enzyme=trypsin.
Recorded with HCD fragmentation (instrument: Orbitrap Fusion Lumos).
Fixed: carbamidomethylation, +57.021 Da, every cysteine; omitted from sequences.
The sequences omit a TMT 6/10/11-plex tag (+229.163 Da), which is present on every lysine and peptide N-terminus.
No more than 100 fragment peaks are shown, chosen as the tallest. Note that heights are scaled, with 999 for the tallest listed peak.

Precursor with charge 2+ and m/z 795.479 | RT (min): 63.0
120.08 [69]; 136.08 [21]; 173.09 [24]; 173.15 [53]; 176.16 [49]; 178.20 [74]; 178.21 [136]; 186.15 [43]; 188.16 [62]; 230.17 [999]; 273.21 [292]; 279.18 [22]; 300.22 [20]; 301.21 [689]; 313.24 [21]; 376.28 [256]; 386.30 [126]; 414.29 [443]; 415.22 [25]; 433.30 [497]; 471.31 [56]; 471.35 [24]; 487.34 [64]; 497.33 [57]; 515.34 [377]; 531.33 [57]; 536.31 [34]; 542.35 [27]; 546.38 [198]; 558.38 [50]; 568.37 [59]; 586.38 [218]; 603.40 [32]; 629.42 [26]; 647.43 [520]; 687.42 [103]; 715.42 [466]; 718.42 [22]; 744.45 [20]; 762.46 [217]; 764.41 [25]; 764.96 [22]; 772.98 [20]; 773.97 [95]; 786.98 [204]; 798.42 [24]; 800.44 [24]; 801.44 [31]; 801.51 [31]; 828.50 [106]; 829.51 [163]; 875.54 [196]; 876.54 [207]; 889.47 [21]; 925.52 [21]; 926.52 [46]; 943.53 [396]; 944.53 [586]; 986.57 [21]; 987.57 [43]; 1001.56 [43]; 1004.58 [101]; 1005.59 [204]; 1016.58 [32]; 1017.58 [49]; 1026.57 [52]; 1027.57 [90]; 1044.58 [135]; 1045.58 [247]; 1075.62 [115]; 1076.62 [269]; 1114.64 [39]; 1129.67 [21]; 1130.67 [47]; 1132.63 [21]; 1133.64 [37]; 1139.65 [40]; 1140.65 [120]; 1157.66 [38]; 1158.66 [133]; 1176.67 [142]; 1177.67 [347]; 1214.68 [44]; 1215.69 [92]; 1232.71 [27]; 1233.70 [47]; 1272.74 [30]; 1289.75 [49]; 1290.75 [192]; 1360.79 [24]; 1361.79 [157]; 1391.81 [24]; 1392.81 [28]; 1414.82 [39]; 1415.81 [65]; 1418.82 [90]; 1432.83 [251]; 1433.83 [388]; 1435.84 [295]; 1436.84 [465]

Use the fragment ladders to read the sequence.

Precursor m/z 795.479, charge 2+, neutral mass 1588.943 Da.

Series: y; read from: C-terminus; start: water plus a proton (19.018):
y1 376.28: +357.26 = K(+229.16)
y2 433.30: +57.02 = G
y3 546.38: +113.08 = L/I
y4 647.43: +101.05 = T
y5 762.46: +115.03 = D
y6 875.54: +113.08 = L/I
y7 1004.58: +129.04 = E
y8 1075.62: +71.04 = A
y9 1176.67: +101.05 = T
y10 1289.75: +113.08 = L/I
End of the y ladder to MH+: 300.20 = A with the terminal +229.16

The b series is read from the N-terminus and starts from a proton (1.007):
b1 301.21: +300.20 = A with the terminal +229.16
b2 414.29: +113.08 = L/I
b3 515.34: +101.05 = T
b4 586.38: +71.04 = A
b5 715.42: +129.04 = E
b6 828.50: +113.08 = L/I
b7 943.53: +115.03 = D
b8 1044.58: +101.05 = T
b9 1157.66: +113.08 = L/I
b10 1214.68: +57.02 = G
How far from the last b ion to MH+ minus water? 357.26 = K(+229.16)

The spectrum is assigned to ALTAELDTLGK, calculated mass 1588.944 Da. Telling L from I takes more than these masses.

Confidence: 99%
Explained peaks: y1 at 376.28 | y2 at 433.30 | y3 at 546.38 | y4 at 647.43 | y5 at 762.46 | y6 at 875.54 | y7 at 1004.58 | y8 at 1075.62 | y9 at 1176.67 | y10 at 1289.75 | b1 at 301.21 | b2 at 414.29 | b3 at 515.34 | b4 at 586.38 | b5 at 715.42 | b6 at 828.50 | b7 at 943.53 | b8 at 1044.58 | b9 at 1157.66 | b10 at 1214.68 | y4-H2O at 629.42 | y5-H2O at 744.45 | y7-H2O at 986.57 | y9-H2O at 1158.66 | b3-H2O at 497.33 | b4-H2O at 568.37 | b7-H2O at 925.52 | b8-H2O at 1026.57 | b9-H2O at 1139.65 | a1 at 273.21 | a2 at 386.30 | a3 at 487.34 | a4 at 558.38 | a5 at 687.42 | a8 at 1016.58 | a9 at 1129.67 | int(TA) at 173.09 | int(LTAE) at 415.22 | intact tag at 230.17 | y6 isotope at 876.54